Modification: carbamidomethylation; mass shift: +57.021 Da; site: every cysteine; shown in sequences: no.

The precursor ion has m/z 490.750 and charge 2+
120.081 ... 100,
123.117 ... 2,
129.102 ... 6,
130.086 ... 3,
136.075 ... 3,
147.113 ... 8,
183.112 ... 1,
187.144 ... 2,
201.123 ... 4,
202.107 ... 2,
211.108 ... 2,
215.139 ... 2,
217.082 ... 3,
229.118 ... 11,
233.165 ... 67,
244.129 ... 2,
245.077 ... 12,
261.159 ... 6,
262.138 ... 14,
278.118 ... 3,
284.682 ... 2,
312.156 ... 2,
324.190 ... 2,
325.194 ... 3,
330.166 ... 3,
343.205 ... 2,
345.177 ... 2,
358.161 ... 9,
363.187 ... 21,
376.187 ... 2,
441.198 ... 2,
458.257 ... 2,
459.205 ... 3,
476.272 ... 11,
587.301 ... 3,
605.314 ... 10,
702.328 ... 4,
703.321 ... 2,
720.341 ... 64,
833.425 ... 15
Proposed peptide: FIDELTDK (very high, 99%)
Explained intensity: 94%
Source protein: Phosphoadenosine 5'-phosphosulfate reductase (cysH, Q8X7U3)
Location: 89-96
Residues the ladder does not order: none
Identified fragments:
imm F: 120.081
a2: 233.165
y6: 720.341
y3: 363.187
y7: 833.425
y2: 262.138
internal DE: 245.077
internal ID: 229.118
y4: 476.272
y5: 605.314
internal IDE: 358.161
y1: 147.113
b2: 261.159
y1-H2O: 129.102
internal ID-CO: 201.123
y6-H2O: 702.328
internal DELT: 459.205
y5-H2O: 587.301
internal TD: 217.082
y1-NH3: 130.086
internal LTD: 330.166
internal LT: 215.139
b3: 376.187
internal LTD-H2O: 312.156
y3-H2O: 345.177
y2-H2O: 244.129
y4-H2O: 458.257
internal LT-CO: 187.144

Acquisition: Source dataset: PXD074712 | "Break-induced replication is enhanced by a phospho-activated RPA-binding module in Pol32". The study's record names Escherichia coli and Saccharomyces cerevisiae. Experimental condition: material: recombinant Trx-Pol32 RBM (aa 248-264) fusion protein expressed in E. coli; treatment: in vitro kinase reaction with TAP-tagged Cdc7. The enzyme used for digestion was trypsin. Fragmentation: HCD; instrument: Orbitrap Exploris 480.